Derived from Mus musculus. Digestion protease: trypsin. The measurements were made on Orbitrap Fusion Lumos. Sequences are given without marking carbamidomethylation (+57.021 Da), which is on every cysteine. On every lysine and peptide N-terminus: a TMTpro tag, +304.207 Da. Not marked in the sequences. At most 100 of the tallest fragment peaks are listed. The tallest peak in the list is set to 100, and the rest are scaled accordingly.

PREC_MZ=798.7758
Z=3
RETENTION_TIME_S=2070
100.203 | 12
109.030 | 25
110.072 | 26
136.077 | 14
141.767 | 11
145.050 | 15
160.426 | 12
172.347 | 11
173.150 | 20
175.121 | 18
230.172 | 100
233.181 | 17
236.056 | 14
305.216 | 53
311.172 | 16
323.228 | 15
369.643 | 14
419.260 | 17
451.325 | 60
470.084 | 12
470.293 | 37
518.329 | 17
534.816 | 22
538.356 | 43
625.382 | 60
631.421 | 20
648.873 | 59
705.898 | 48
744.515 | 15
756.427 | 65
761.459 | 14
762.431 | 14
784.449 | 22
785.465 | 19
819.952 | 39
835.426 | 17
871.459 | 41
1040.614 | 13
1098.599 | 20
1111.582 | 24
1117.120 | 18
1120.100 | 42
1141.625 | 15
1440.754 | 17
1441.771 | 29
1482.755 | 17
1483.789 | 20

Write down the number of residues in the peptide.
13 residues in total.

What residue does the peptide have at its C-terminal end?
Lysine, i.e. K.

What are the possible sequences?
SKDEIDNLDMSSK (secure, 99%)

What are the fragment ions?
305.22	intact tag
451.33	y1
470.29	b3++
534.82	b4++
538.36	y2
625.38	y3
648.87	b6++
705.90	b7++
756.43	y4
762.43	b8++
819.95	b9++
871.46	y5
1098.60	y7